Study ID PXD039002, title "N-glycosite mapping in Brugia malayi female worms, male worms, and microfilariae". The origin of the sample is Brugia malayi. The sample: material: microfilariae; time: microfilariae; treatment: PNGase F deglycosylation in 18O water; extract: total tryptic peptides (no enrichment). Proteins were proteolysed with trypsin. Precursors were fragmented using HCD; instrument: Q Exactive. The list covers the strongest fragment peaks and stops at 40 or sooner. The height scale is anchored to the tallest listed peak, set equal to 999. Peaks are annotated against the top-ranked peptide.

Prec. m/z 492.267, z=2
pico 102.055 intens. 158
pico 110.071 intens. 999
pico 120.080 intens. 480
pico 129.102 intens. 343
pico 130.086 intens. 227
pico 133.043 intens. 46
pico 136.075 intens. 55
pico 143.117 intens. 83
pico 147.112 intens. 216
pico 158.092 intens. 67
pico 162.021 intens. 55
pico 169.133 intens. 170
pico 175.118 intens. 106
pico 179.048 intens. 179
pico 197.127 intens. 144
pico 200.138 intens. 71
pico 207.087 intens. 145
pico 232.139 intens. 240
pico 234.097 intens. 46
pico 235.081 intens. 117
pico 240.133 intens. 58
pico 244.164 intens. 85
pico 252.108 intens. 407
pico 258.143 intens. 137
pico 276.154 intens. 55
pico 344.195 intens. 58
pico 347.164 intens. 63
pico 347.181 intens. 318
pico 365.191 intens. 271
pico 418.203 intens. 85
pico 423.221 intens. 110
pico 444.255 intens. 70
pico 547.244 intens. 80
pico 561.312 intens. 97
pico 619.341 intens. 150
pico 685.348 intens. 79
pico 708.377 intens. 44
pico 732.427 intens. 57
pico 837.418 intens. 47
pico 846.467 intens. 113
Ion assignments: 147.112 = y1+ | 276.154 = y2+ | 423.221 = y3+ | 619.341 = y5+ | 732.427 = y6+ | 846.467 = y7+ | 252.108 = b2+ | 365.191 = b3+ | 561.312 = b5+ | 708.377 = b6+ | 837.418 = b7+ | 129.102 = y1-H2O+ | 130.086 = y1-NH3+ | 258.143 = y2-H2O+ | 234.097 = b2-H2O+ | 235.081 = b2-NH3+ | 347.181 = b3-H2O+ | 169.133 = int. PV-CO | 197.127 = int. PV | 344.195 = int. PVF | 102.055 = Imm-E | 110.071 = Imm-H | 120.080 = Imm-F
Assignment: HNIPVFEK
Conf.: 99%
Modified residues: none
Chemical formula: C46H70N12O12
Monoisotopic mass: 982.5236 Da
Explained intensity: 75%
Taxon: Brugia malayi
Precursor neutral mass: 982.519 Da